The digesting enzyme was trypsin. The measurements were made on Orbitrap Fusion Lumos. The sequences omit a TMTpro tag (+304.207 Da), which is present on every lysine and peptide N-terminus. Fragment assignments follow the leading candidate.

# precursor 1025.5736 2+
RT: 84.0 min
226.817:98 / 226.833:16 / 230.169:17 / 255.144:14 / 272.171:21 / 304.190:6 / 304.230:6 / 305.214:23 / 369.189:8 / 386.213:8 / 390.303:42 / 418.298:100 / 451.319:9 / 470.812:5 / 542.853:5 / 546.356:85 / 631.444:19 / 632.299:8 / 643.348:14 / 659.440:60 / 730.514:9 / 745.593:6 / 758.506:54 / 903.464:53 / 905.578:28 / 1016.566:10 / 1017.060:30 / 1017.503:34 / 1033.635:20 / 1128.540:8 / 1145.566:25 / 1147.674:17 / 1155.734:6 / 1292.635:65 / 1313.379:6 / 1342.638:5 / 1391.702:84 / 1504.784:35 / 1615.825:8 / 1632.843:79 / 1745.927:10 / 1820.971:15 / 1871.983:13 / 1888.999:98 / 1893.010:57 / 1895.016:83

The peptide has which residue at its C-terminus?
Arginine [R].

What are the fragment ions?
y2 +PR 272.171
y3 +N 386.213
y6 +GSL 643.348
y8 +PY 903.464
y9 +N 1017.503
y10 +Q 1145.566
y11 +F 1292.635
y12 +V 1391.702
y13 +I 1504.784
y14 +Q 1632.843
b1 +I 418.298
b2 +Q 546.356
b3 +I 659.440
b4 +V 758.506
b5 +F 905.578
b6 +Q 1033.635
b7 +N 1147.674
y2-NH3 255.144
y3-NH3 369.189
y10-NH3 1128.540
y14-NH3 1615.825
a1 390.303
a3 631.444
a4 730.514
prec-H2O++ 1016.566
prec-NH3++ 1017.060
internal PYGSLN 632.299
cleaved tag 305.214

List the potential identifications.
IQIVFQNPYGSLNPR - 0.99

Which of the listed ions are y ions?
y2, y3, y6, y8, y9, y10, y11, y12, y13 and y14.

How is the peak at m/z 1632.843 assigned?
Ion: y14. m/z: 1632.843. Corresponds to the last 14 residues (QIVFQNPYGSLNPR), charge 1+.